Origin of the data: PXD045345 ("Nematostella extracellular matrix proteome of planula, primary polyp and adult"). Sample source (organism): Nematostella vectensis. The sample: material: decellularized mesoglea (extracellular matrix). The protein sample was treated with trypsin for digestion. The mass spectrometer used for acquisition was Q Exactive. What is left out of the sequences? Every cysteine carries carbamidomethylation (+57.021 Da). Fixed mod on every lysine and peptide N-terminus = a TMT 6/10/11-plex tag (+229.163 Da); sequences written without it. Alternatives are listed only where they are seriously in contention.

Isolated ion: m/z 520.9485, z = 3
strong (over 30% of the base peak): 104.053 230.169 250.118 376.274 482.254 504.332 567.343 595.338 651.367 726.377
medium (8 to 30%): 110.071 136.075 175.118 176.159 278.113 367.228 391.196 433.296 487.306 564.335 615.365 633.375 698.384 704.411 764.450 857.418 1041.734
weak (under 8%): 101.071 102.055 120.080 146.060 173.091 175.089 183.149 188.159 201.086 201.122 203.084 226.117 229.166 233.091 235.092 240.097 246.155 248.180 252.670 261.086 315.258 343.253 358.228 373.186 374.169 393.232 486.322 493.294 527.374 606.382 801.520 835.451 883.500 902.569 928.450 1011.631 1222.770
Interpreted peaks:
376.27 → y1 +K
504.33 → y2 +Q
252.67 → y2 2+
633.38 → y3 +E
704.41 → y4 +A
835.45 → y5 +M
367.23 → b1 +H
482.25 → b2 +D
595.34 → b3 +L
726.38 → b4 +M
857.42 → b5 +M
928.45 → b6 +A
486.32 → y2-H2O
487.31 → y2-NH3
615.37 → y3-H2O
567.34 → a3
698.38 → a4
173.09 → internal AE-CO
175.09 → internal MA-CO
201.09 → internal AE
203.08 → internal MA
101.07 → imm Q
102.06 → imm E
104.05 → imm M
110.07 → imm H
230.17 → tag ion
Best candidate: HDLMMAEQK, 99%
Protein: Cleavage and polyadenylation specificity factor subunit 2 (NEMVEDRAFT_v1g89357, A7RPX1)
Location: 434-442
Species: Nematostella vectensis
Observed mass: 1559.824 Da
Residues whose order the peaks leave open: none